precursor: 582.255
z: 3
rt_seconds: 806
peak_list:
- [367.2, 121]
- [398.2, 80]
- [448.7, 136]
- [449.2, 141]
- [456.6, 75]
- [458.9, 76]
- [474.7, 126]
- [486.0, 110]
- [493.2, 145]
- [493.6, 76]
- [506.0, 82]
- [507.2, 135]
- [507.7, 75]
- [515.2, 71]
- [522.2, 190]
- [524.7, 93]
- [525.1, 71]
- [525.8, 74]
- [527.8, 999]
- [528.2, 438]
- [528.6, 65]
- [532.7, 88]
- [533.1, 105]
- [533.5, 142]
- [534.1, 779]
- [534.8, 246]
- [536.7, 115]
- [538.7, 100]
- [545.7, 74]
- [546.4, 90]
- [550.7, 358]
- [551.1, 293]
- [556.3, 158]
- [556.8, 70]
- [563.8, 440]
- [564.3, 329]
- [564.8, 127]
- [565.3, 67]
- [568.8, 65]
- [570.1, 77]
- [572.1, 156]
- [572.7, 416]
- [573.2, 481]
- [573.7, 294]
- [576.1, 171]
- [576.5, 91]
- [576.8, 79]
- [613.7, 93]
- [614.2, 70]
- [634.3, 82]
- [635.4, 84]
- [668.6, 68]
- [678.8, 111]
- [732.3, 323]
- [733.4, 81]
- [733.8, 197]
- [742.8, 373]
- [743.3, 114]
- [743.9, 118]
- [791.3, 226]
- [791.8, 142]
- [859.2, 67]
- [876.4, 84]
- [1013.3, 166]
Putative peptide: YPEEDNQHPSSAQSR 98%
Modified residues: none
Monoisotopic mass: 1743.7449 Da
Matched intensity: 17%
Backbone bonds with an ion: 7 of 14
From protein: Ras-related protein Rab-28 (Rab28, A0A0J9YV85)
Organism: Mus musculus
Measured neutral mass: 1743.743 Da
Stretches of unproven order: N6-Q7, S10-R15
Interpreted peaks:
b8 2+ 507.2
y14 3+ 528.2
precursor-H2O 3+ 576.5
y11 2+ 613.7
b5 634.3
y6 635.4
y7 732.3
y7 iso1 733.4
y13 2+ 743.3
y14 2+ 791.3
b7 876.4
b8 1013.3

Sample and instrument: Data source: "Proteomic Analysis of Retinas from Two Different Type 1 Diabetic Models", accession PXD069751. The sample derives from Mus musculus. Conditions of this sample: material: retina. Cleaved with trypsin. Instrument: Orbitrap Eclipse; fragmentation: CID. Fragment m/z values are accurate only to about 0.5.